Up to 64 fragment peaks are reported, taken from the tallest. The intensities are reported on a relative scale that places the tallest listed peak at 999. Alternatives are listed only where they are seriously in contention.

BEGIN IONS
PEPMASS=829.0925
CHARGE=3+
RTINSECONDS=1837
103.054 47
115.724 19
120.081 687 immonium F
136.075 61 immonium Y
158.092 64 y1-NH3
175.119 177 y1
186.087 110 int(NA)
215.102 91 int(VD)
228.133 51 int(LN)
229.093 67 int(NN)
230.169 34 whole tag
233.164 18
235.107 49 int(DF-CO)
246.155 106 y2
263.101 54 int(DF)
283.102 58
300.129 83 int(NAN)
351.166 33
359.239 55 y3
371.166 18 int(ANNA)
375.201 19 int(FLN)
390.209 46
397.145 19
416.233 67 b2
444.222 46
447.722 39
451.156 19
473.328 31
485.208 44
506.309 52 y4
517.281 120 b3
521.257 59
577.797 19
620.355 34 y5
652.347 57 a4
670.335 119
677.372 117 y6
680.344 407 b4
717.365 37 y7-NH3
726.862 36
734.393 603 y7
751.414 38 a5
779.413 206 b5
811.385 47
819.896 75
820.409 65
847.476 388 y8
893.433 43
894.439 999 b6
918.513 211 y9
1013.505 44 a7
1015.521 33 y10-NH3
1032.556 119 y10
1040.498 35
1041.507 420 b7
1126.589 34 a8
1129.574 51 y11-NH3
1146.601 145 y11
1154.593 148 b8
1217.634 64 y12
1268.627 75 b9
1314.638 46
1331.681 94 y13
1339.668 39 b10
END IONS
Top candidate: [TMT6plex]-GETYVDFLNANNALGGNFLAR
Match probability: 0.99
PTMs: a TMT 6/10/11-plex tag on the N-terminus
Monoisotopic mass: 2484.2600 Da
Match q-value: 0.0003
Order not fixed by the main ion series: G1-E2

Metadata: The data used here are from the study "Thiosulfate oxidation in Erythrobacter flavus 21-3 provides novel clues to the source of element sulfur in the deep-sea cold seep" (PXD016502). Species of origin: Qipengyuania flava. Cells lysed in 8 M urea with sonication, reduced, alkylated and digested with trypsin; TMT labelled; high-pH reversed-phase fractionation into 18 fractions; nanoLC-MS/MS on a Q Exactive Plus with an EASY-nLC 1000. Sample details: strain: 21-3; genome: CP032228; material: cells; genotype: wild type; medium: 2216E marine broth in artificial seawater. enzyme=trypsin. Data were collected with HCD fragmentation on Q Exactive Plus.